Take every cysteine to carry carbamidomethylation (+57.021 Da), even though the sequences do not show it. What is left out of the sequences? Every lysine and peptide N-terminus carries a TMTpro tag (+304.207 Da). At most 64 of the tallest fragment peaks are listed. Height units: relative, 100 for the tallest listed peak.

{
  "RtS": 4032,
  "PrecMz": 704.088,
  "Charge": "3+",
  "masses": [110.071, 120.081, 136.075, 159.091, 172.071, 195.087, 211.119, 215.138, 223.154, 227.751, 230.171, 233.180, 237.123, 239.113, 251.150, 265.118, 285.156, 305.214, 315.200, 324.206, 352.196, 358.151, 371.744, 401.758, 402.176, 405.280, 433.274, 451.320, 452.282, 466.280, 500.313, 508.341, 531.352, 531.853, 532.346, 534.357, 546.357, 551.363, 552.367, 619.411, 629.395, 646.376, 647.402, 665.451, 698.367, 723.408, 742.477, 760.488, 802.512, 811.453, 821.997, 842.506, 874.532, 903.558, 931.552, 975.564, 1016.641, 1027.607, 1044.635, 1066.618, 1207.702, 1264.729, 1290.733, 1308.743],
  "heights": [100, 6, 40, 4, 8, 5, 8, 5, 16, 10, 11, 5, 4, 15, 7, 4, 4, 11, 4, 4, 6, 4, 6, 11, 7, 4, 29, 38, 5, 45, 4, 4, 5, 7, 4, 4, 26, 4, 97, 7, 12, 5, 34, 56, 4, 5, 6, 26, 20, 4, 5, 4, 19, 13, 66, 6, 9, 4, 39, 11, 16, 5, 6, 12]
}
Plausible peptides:
* QLTLNGIYTHITK, probability 99%
Calculated monoisotopic mass: 2109.2443 Da | Intensity explained: 83% | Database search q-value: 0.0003 | Protein match: Forkhead box protein K2 (FOXK2, Q01167) | Location: 278-290 | Species: Homo sapiens | Precursor neutral mass: 2109.242 Da | Order taken from the database: none
Labelled peaks: y1 +K at 451.320, y2 +T at 552.367, y3 +I at 665.451, y4 +H at 802.512, y4++ at 401.758, y5 +T at 903.558, y5++ at 452.282, y6 +Y at 1066.618, b1 +Q at 433.274, b2 +L at 546.357, b3 +T at 647.402, b4 +L at 760.488, b5 +N at 874.532, b6 +G at 931.552, b7 +I at 1044.635, b8 +Y at 1207.702, b9 +T at 1308.743, b10++ +H at 723.408, y2-H2O at 534.357, b3-H2O at 629.395, b4-H2O at 742.477, b7-NH3 at 1027.607, b9-H2O at 1290.733, a1 at 405.280, a3 at 619.411, a7 at 1016.641, internal NG at 172.071, internal TH-CO at 211.119, internal LT at 215.138, internal HI-CO at 223.154, internal YT-CO at 237.123, internal TH at 239.113, internal HI at 251.150, internal YT at 265.118, internal LNG at 285.156, internal THI at 352.196, internal YTH at 402.176, imm. H at 110.071, imm. Y at 136.075, cleaved tag at 305.214

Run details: The biological material was derived from Homo sapiens. Recorded for this sample: material: cells. Digestion protease: trypsin. Peptides were fragmented with HCD.